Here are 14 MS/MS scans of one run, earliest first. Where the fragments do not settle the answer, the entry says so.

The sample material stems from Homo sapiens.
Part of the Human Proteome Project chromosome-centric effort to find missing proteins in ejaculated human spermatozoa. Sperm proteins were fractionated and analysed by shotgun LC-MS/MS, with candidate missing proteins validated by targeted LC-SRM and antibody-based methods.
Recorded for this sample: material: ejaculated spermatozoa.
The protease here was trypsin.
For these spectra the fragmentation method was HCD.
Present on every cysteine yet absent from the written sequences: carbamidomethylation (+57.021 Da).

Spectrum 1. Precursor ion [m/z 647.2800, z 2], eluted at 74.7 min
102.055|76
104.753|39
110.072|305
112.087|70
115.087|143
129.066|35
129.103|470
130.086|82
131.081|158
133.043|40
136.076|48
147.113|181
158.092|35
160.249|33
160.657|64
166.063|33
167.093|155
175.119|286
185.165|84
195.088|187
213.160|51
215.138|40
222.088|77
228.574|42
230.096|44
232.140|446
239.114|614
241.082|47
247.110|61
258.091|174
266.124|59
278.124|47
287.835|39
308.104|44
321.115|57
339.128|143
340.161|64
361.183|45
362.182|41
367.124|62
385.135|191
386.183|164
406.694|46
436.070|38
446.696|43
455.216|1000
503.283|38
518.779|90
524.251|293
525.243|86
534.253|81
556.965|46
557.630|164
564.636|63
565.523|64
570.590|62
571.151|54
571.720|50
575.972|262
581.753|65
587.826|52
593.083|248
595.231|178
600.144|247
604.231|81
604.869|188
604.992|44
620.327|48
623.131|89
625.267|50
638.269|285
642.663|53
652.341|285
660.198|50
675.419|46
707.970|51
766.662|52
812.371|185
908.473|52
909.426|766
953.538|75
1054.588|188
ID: [Gln->pyro-Glu]-QDGTPCKYEGR
Posterior probability: 0.99
Theoretical neutral mass: 1292.5456 Da | From protein: Disintegrin and metalloproteinase domain-containing protein 30 (ADAM30, Q9UKF2)
Explained peaks:
455.216,y7++
909.426,y7
232.140,y2
524.251,y4
175.119,y1
652.341,y5
638.269,precursor-H2O++
385.135,b4
812.371,y6
386.183,internal PCK
525.243,y9-H2O++
534.253,y9++
102.055,imm E
112.087,imm R-NH3
367.124,b4-H2O
136.076,imm Y
406.694,y6++
361.183,y3
133.043,imm C(cam)
158.092,y1-NH3

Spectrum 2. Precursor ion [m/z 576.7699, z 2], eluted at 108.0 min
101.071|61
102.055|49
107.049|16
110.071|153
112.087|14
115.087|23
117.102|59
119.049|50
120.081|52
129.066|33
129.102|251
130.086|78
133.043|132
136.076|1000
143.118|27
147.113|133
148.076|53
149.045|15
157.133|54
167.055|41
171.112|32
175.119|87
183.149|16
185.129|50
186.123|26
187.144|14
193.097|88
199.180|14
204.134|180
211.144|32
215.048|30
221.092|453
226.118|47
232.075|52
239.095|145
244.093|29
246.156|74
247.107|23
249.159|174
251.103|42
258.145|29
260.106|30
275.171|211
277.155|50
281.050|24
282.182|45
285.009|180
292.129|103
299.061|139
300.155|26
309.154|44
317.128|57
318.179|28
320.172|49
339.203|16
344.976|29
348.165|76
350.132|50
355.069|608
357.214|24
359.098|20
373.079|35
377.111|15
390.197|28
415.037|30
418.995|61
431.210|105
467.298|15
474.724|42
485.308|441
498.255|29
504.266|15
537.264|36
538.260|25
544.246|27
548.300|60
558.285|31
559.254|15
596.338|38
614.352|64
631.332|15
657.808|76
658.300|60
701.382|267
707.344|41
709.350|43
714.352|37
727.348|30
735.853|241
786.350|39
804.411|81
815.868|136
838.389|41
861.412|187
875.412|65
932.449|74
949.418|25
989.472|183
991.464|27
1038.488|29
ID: YGACSEPLAGK
Posterior probability: 0.99
Theoretical neutral mass: 1151.5281 Da | From protein: Testis-specific serine/threonine-protein kinase 4 (TSSK4, Q6SA08)
Explained peaks:
136.076,imm Y
221.092,b2
485.308,y5
701.382,y7
129.102,y1-H2O
275.171,y3
861.412,y8
989.472,y10
204.134,y2
147.113,y1
133.043,imm C(cam)
431.210,y8++
292.129,b3
193.097,a2
130.086,y1-NH3
932.449,y9
614.352,y6
101.071,internal GA-CO
157.133,internal LA-CO
232.075,internal AC
185.129,internal LA
102.055,imm E
282.182,internal PLA
596.338,y6-H2O
129.066,internal GA
211.144,internal PL
258.145,y3-NH3
186.123,y2-H2O
183.149,internal PL-CO
339.203,internal PLAG
377.111,internal CSE

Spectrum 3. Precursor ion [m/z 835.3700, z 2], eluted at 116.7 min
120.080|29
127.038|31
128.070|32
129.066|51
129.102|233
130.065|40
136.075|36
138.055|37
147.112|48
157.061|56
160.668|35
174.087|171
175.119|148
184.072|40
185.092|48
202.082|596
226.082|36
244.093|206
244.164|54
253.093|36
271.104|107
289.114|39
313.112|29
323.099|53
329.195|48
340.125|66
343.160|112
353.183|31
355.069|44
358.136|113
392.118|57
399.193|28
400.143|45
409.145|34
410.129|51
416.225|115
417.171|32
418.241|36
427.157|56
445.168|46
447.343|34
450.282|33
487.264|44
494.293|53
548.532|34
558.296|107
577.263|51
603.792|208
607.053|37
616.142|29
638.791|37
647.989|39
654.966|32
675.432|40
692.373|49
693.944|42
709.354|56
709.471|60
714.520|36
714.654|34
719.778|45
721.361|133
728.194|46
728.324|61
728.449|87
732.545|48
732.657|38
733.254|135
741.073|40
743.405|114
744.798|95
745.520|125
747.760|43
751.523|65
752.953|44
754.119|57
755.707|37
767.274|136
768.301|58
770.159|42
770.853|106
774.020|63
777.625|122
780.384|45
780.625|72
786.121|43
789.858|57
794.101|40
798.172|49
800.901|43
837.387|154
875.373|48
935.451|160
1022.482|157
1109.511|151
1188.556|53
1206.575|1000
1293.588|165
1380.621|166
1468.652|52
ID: NSSSSPSSVDYAASGPR isolated at M+1
Posterior probability: 0.90
Theoretical neutral mass: 1667.7387 Da | From protein: Spermatogenesis-associated protein 7 (SPATA7, Q9P0W8)
Explained peaks:
1206.575,y12
202.082,b2
603.792,y12++
174.087,a2
1380.621,y14
1293.588,y13
935.451,y9
1022.482,y10
1109.511,y11
175.119,y1
721.361,y7
416.225,y4
358.136,b4-H2O
271.104,b3-H2O
558.296,y6
1188.556,y12-H2O
185.092,internal SP
329.195,y3
445.168,b5-H2O
487.264,y5
184.072,b2-H2O
289.114,b3
638.791,y13-NH3++
136.075,imm Y
399.193,y4-NH3

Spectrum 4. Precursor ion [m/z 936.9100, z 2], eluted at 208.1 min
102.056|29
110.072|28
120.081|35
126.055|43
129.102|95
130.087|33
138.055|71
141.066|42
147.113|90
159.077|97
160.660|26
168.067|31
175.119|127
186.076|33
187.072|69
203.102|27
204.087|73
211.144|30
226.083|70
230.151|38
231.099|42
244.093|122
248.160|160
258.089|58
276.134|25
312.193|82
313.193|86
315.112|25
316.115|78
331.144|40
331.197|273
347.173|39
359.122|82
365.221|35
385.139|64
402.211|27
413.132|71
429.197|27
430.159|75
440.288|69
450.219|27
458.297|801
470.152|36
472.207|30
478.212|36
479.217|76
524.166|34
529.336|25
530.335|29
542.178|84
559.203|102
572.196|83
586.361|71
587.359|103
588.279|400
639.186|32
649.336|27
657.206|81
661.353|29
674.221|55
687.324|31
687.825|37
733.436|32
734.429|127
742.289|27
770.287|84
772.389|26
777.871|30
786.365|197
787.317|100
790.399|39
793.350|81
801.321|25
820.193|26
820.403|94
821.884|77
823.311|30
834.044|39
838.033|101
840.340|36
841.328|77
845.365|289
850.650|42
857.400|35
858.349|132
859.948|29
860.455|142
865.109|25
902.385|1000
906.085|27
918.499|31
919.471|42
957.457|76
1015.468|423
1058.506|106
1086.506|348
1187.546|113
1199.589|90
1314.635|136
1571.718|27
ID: N[Deamidated]AENEDLALGPCPCPSK
Posterior probability: 0.99
Theoretical neutral mass: 1871.8030 Da | From protein: Fibronectin type III domain-containing protein 8 (FNDC8, Q8TC99)
Explained peaks:
902.385,y8
1015.468,y9
588.279,y5
1086.506,y10
845.365,y7
331.197,y3
1314.635,y12
858.349,b8
244.093,internal EN
559.203,b5
787.317,b7
159.077,a2
129.102,y1-H2O
1199.589,y11
147.113,y1
542.178,b5-NH3
770.287,b7-NH3
359.122,internal NED
657.206,b6-NH3
316.115,b3
841.328,b8-NH3
430.159,b4
413.132,b4-NH3
226.083,internal EN-H2O
187.072,b2
258.089,internal PC
674.221,b6
840.340,b8-H2O
130.087,y1-NH3
472.207,internal NEDL
102.056,imm E
429.197,internal EDLA
315.112,internal GPC
Another precursor seems to contribute: TEAPTWETHGNLMTER [z=2] - y1 175.119, b2 231.099, y5 649.336, y7 820.403, y8 957.457, y9 1058.506, y10 1187.546

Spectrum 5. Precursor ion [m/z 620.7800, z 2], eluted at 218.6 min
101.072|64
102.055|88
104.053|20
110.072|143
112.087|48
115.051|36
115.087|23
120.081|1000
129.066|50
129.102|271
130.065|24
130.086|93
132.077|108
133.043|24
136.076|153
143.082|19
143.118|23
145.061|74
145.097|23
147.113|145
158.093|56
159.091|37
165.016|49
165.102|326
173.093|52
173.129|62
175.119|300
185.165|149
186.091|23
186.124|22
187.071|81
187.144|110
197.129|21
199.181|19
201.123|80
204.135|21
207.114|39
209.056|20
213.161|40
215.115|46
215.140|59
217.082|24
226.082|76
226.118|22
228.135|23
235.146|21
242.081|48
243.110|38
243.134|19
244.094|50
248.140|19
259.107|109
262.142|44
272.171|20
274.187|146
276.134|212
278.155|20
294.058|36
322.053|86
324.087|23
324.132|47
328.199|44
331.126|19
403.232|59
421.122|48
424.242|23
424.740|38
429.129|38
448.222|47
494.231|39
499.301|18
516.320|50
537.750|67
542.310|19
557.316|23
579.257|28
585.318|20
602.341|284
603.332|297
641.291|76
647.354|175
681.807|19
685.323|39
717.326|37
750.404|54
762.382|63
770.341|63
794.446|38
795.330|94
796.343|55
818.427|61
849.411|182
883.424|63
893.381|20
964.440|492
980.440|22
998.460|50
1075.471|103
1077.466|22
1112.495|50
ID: FQDSDMLEVR isolated at M+1
Posterior probability: 0.55
Competing matches: FQ[Deamidated]DSDMLEVR, probability 0.35
From protein: Dihydroorotate dehydrogenase (quinone), mitochondrial (DHODH, Q02127)
Explained peaks under the best match:
120.081,imm F
964.440,y8
175.119,y1
276.134,b2
849.411,y7
647.354,y5
274.187,y2
259.107,b2-NH3
1075.471,y9-NH3
102.055,imm E
537.750,y9-H2O++
101.072,imm Q
762.382,y6
403.232,y3
158.093,y1-NH3
112.087,imm R-NH3
104.053,imm M
331.126,internal QDS
248.140,a2

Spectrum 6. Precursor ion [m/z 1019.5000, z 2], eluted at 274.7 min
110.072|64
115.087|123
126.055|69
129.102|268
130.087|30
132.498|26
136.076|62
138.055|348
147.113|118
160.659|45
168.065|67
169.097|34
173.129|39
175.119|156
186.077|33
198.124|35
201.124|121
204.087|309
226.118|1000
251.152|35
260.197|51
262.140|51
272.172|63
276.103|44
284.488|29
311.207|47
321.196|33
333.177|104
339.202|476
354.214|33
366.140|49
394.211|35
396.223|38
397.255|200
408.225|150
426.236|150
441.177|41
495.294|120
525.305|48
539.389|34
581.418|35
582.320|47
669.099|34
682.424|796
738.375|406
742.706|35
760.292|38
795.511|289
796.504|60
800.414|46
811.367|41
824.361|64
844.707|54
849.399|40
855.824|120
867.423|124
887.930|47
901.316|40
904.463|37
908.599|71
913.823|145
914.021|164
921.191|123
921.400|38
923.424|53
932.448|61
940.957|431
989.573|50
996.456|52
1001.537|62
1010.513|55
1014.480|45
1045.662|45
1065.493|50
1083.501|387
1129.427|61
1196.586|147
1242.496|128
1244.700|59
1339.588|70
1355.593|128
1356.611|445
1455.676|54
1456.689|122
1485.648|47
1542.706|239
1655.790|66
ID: GVPQLSVCLSEEPEDHIK isolated at M+1
Posterior probability: 0.90
Theoretical neutral mass: 2035.9885 Da | From protein: Sperm-associated antigen 6 (SPAG6, O75602)
Explained peaks:
339.202,internal PQL
1356.611,y11
940.957,y16++
738.375,y6
1083.501,y9
129.102,a2
1542.706,y13
397.255,y3
426.236,internal PQLS
1196.586,y10
867.423,y7
1456.689,y12 M+1
495.294,b5
147.113,y1
1339.588,y11-NH3
1655.790,y14
110.072,imm H
932.448,y16-NH3++
1455.676,y12
996.456,y8
260.197,y2
1065.493,y9-H2O
525.305,internal PQLSV
582.320,b6
849.399,y7-H2O
130.087,y1-NH3

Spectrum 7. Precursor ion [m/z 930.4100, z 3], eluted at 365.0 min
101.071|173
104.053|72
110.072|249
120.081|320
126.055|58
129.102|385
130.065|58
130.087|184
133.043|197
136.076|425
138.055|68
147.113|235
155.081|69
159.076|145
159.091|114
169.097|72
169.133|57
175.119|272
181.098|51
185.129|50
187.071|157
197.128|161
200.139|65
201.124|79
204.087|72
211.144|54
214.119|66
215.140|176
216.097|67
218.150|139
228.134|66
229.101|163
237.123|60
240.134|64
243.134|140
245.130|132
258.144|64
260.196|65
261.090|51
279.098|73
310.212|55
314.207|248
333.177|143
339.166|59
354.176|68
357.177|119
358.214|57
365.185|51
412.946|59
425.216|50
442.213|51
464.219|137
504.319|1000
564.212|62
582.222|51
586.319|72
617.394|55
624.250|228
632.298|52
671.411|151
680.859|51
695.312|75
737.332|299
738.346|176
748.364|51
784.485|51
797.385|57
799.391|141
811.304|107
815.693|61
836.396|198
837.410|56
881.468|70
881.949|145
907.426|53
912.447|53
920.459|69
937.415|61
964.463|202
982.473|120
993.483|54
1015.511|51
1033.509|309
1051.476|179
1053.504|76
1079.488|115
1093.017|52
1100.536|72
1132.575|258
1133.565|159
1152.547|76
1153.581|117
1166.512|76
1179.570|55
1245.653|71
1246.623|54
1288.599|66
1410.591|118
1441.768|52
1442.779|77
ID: YDATMIEINPMVEDSDGAVLCMDAK isolated at M+1
Posterior probability: 0.90
Theoretical neutral mass: 2787.2111 Da | From protein: Succinate--CoA ligase [ADP-forming] subunit beta, mitochondrial (SUCLA2, Q9P2R7)
Explained peaks:
136.076,imm Y
129.102,y1-H2O
737.332,y6
147.113,y1
624.250,y5
964.463,y9
836.396,y7
133.043,imm C(cam)
130.087,y1-NH3
1051.476,b9
333.177,y3
218.150,y2
464.219,y4
357.177,internal EIN
1410.591,y13
1079.488,y10
201.124,y2-NH3
1166.512,y11
695.312,b6
279.098,b2
104.053,imm M
228.134,internal GAV
200.139,y2-H2O
564.212,b5-H2O
339.166,internal EIN-H2O
907.426,y8
582.222,b5
261.090,b2-H2O
442.213,internal NPMV

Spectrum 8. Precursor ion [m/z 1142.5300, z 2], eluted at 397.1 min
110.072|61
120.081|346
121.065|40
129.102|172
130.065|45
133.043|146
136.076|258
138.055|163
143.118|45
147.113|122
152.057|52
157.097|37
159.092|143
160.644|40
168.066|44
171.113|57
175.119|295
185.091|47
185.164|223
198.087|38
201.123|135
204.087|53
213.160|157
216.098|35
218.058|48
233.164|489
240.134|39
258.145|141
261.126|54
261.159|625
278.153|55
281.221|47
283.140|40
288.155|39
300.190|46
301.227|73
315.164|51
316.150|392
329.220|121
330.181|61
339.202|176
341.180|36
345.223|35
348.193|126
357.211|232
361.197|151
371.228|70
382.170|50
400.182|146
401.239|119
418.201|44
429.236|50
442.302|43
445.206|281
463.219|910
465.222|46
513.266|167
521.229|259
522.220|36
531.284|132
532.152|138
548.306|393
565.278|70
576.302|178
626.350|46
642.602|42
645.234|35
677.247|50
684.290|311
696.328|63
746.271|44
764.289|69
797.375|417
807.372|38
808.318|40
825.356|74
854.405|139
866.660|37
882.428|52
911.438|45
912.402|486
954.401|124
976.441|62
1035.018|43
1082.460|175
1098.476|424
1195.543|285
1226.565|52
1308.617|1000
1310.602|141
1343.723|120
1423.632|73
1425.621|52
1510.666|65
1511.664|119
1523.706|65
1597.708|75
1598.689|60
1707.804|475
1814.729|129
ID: VISGLGCSSDPIWDLYCWR
Posterior probability: 0.99
Theoretical neutral mass: 2283.0453 Da | From protein: Spermatogenesis-associated protein 31E1 (SPATA31E1, Q6ZUB1)
Explained peaks:
1308.617,y9
912.402,y6
1098.476,y7
797.375,y5
684.290,y4
175.119,y1
521.229,y3
136.076,imm Y
357.211,b4
185.164,a2
339.202,b4-H2O
213.160,b2
361.197,y2
133.043,imm C(cam)
159.092,imm W
258.145,internal ISG
329.220,a4
1511.664,y11 M+1
1597.708,y12
1423.632,y10
371.228,internal ISGL
1510.666,y11
976.441,b10
315.164,internal SGLG
300.190,b3
240.134,internal ISG-H2O

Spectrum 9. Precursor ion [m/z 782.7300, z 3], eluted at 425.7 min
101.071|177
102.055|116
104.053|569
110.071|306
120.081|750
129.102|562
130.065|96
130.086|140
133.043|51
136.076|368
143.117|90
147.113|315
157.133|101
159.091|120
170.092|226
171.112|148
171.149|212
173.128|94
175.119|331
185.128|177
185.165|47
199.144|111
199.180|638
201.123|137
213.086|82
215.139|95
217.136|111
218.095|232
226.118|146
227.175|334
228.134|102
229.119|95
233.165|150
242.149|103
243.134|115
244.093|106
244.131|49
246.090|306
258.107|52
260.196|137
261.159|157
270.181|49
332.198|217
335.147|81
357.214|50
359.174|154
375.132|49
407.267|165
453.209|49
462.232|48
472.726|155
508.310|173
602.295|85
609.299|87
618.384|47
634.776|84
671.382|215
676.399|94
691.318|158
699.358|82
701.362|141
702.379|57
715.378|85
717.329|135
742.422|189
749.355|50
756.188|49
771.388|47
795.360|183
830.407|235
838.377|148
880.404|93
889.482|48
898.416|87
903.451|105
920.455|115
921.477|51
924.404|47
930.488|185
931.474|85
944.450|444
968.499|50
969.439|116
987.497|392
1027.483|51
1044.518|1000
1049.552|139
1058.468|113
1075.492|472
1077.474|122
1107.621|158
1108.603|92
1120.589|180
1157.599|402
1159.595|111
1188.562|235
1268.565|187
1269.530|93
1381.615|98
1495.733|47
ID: NMLDKVNEMIIGGGMAYTFLK isolated at M+1
Posterior probability: 0.90
Theoretical neutral mass: 2344.1629 Da | From protein: Phosphoglycerate kinase 2 (PGK2, P07205)
Explained peaks:
1044.518,y10
120.081,imm F
199.180,internal II-CO
104.053,imm M
129.102,y1-H2O
1075.492,b9
944.450,b8
1157.599,y11
987.497,y9
136.076,imm Y
227.175,internal II
147.113,y1
246.090,b2
1188.562,b10
218.095,a2
671.382,y5
742.422,y6
508.310,y4
407.267,y3
261.159,internal FL
472.726,b8++
359.174,b3
233.165,internal FL-CO
171.112,internal IG
701.362,b6
130.086,y1-NH3
201.123,internal LD-CO
260.196,y2
102.055,imm E
1058.468,b9-NH3
244.093,internal NE
228.134,internal IGG
229.119,internal LD
143.117,internal IG-CO
602.295,b5
1027.483,y10-NH3
357.214,internal LDK
375.132,internal NEM
244.131,internal DK

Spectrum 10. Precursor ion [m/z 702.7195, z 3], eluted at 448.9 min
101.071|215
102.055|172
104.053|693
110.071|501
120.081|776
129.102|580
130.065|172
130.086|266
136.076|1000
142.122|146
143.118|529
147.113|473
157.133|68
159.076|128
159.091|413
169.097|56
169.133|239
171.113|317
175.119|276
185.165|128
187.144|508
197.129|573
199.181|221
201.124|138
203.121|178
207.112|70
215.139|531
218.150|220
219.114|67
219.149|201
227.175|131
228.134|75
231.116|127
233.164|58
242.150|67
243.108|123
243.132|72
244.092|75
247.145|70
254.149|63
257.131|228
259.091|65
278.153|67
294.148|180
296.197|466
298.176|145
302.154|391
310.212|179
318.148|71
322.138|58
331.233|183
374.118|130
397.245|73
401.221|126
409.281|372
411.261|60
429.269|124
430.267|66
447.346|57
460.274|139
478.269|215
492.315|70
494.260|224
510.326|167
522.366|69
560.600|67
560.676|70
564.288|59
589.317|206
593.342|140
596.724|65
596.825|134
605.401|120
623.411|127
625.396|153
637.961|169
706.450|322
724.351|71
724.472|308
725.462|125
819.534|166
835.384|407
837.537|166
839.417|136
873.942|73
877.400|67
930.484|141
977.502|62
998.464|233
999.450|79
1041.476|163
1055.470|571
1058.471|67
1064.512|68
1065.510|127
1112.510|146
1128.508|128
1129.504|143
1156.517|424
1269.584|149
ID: ITLTPVVILTGYMDEELAK
Posterior probability: 0.99
Theoretical neutral mass: 2105.1330 Da | From protein: Testis-expressed basic protein 1 (TSBP1, Q5SRN2)
Explained peaks:
136.076,imm Y
104.053,imm M
129.102,y1-H2O
197.129,b2-H2O
1055.470,y9
215.139,b2
187.144,a2
147.113,y1
296.197,internal PVV
1156.517,y10
835.384,y7
409.281,internal PVVI
706.450,b7-H2O
130.086,y1-NH3
199.181,internal IL-CO
218.150,y2
589.317,y5
331.233,y3
310.212,b3-H2O
102.055,imm E
837.537,b8
819.534,b8-H2O
625.396,b6
1269.584,y11
298.176,internal TPV
460.274,y4
201.124,y2-NH3
227.175,internal IL
374.118,internal DEE
159.076,internal TG
623.411,internal PVVILT
429.269,b4
397.245,internal TPVV
243.132,internal EL
522.366,internal PVVIL
259.091,internal EE
411.261,b4-H2O
322.138,internal TGY

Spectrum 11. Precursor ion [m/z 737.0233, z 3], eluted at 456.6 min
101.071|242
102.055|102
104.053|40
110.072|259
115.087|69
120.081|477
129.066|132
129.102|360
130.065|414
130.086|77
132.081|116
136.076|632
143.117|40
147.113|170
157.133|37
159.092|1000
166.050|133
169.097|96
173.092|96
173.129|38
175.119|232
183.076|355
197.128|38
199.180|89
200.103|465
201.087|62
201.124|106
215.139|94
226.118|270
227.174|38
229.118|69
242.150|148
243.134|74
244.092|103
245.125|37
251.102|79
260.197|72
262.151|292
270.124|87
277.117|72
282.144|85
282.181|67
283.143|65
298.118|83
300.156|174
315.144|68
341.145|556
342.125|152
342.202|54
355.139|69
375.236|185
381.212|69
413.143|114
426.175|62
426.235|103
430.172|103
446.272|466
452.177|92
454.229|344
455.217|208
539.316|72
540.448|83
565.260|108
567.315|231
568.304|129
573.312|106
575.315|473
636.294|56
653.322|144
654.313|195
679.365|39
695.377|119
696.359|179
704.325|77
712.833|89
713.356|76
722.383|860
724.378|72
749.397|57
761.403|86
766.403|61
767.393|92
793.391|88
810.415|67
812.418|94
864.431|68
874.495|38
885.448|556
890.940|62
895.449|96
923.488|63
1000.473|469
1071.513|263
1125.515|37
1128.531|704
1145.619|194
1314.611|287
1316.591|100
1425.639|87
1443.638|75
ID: AQPQ[Deamidated]DLIQWGADYFEALSR
Posterior probability: 0.75
Competing matches: AQPQDLIQ[Deamidated]WGADYFEALSR, probability 0.15; AQ[Deamidated]PQDLIQWGADYFEALSR, probability 0.05
From protein: Ropporin-1B (ROPN1B, Q9BZX4)
Explained peaks under the best match:
159.092,imm W
722.383,y6
1128.531,y10
136.076,imm Y
885.448,y7
120.081,imm F
575.315,y5
1000.473,y8
446.272,y4
200.103,b2
183.076,b2-NH3
262.151,y2
1314.611,y11
226.118,internal QP
1071.513,y9
101.071,imm Q
175.119,y1
455.217,internal PQ[Deamidated]DL
654.313,b6
375.236,y3
696.359,internal PQ[Deamidated]DLIQ
242.150,internal IQ
129.066,internal GA
201.124,internal LS
244.092,internal GAD
430.172,internal WGAD
102.055,imm E
173.092,internal EA-CO
895.449,b8
767.393,b7
712.833,y12-H2O++
199.180,internal LI-CO
1425.639,y12-NH3
277.117,internal FE
229.118,internal DL
315.144,internal QW
201.087,internal EA
636.294,b6-H2O
342.202,internal DLI
227.174,internal LI
173.129,internal LS-CO
245.125,y2-NH3

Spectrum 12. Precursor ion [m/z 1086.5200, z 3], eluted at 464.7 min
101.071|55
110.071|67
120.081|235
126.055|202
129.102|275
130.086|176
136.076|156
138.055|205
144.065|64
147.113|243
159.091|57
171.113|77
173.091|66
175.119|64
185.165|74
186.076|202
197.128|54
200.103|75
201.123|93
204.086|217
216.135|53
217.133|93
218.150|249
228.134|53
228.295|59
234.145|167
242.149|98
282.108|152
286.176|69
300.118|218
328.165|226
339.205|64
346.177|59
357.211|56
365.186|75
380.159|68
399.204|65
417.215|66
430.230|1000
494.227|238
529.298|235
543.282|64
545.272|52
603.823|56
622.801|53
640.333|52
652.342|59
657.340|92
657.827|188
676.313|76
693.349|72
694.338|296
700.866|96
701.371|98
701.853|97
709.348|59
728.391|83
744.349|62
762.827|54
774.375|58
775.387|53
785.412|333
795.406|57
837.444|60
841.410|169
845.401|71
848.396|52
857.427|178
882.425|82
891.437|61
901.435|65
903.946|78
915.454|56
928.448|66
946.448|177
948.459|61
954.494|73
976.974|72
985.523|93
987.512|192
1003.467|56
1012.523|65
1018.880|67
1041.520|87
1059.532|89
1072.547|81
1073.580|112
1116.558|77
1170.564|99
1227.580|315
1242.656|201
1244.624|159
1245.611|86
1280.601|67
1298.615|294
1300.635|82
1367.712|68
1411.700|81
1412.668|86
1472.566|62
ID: TAIAMGMAQALGPDTPFTAIAGSEIFSLEMSK isolated at M+1
Posterior probability: 0.90
Theoretical neutral mass: 3255.5866 Da | From protein: RuvB-like 2 (RUVBL2, Q9Y230)
Explained peaks:
1227.580,y11
694.338,y6
1298.615,y12
129.102,y1-H2O
147.113,y1
494.227,y4
120.081,imm F
328.165,internal TPF-H2O
857.427,y16-NH3++
946.448,b10
130.086,y1-NH3
841.410,y7
234.145,y2
1170.564,y10
242.149,internal ALG
1059.532,b11
1041.520,b11-H2O
1412.668,b15-NH3
1411.700,y13
1116.558,b12
676.313,b7
365.186,y3
954.494,y8
286.176,b3
1280.601,y12-H2O
173.091,b2
417.215,internal PFTA
928.448,b10-H2O
339.205,b4-H2O
346.177,internal TPF
357.211,b4
101.071,imm Q
216.135,y2-H2O
545.272,b6

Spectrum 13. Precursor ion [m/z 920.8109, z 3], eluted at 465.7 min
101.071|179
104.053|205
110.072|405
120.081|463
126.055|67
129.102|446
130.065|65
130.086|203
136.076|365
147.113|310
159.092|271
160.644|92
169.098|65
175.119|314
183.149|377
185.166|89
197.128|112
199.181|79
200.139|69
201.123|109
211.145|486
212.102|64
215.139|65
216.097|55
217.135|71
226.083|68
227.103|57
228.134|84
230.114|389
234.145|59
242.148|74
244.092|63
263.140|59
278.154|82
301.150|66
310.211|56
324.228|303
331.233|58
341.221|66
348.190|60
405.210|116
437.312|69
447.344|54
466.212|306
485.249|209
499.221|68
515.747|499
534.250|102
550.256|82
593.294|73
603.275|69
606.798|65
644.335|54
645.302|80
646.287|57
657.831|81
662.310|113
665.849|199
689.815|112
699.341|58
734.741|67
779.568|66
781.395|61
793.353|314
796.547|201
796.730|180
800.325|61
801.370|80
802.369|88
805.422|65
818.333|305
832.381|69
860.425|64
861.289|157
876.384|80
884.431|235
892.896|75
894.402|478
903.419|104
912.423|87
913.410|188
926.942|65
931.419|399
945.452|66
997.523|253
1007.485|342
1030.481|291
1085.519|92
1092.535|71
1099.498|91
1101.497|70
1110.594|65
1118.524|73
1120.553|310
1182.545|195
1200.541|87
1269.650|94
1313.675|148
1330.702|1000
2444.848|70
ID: TQAMEEQLVSTLVPLLLTMQEGNSK
Posterior probability: 0.99
Theoretical neutral mass: 2759.4085 Da | From protein: Maestro heat-like repeat-containing protein family member 7 (MROH7, Q68CQ1)
Explained peaks:
1330.702,y12
894.402,y8
129.102,y1-H2O
931.419,b8
230.114,b2
1007.485,y9
793.353,y7
147.113,y1
1120.553,y10
818.333,b7
324.228,internal PLL
1030.481,b9
104.053,imm M
130.086,y1-NH3
665.849,y12++
913.410,b8-H2O
101.071,imm Q
1313.675,y12-NH3
405.210,y4
662.310,y6
903.419,a8
534.250,y5
1099.498,b10-H2O
1200.541,b11-H2O
876.384,y8-H2O
437.312,internal PLLL
341.221,internal QLV
301.150,b3
212.102,b2-H2O
800.325,b7-H2O
348.190,y3
234.145,y2
310.211,internal LVP

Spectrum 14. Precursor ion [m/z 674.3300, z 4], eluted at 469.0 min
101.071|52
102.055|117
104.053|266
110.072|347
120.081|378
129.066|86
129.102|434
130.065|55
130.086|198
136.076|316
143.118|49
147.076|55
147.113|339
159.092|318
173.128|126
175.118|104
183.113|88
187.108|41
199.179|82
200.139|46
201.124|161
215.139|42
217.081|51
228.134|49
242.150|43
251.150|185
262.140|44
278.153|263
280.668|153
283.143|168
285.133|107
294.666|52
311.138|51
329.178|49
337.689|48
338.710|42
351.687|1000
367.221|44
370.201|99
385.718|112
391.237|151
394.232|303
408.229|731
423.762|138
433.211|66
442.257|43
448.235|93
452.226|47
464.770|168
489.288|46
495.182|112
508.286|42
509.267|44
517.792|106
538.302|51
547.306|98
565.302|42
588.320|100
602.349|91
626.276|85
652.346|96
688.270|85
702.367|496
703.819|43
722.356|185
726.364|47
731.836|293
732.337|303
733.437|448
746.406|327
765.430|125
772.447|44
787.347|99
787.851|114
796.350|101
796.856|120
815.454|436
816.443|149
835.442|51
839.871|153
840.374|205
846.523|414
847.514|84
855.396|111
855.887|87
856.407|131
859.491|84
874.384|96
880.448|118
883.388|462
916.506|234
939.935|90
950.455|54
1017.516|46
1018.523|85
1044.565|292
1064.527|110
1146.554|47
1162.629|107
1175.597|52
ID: HLHSLNLLSSEGGSDEHDINFLMK isolated at M+1
Posterior probability: 0.90
Theoretical neutral mass: 2692.2915 Da | From protein: Angiotensin-converting enzyme (ACE, P12821)
Explained peaks:
351.687,b6++
408.229,b7++
702.367,b6
883.388,y16++
815.454,b7
129.102,y1-H2O
120.081,imm F
110.072,imm H
147.113,y1
732.337,y13++ M+1
731.836,y13++
104.053,imm M
278.153,y2
840.374,y15++ M+1
130.086,y1-NH3
251.150,b2
464.770,b8++
201.124,internal SL
839.871,y15++
391.237,y3
173.128,internal SL-CO
765.430,y6
796.856,y14++ M+1
880.448,y7
102.055,imm E
787.851,y14-NH3++
796.350,y14++
588.320,b5
787.347,y14-H2O++
370.201,b3-H2O
652.346,y5
874.384,y16-H2O++
939.935,y17++
183.113,internal SL-H2O
1018.523,y8 M+1
294.666,b5++
538.302,y4
217.081,internal SE
228.134,internal LN
452.226,internal HSLN
1146.554,y9
1017.516,y8
200.139,internal LN-CO
509.267,y8++
508.286,b9++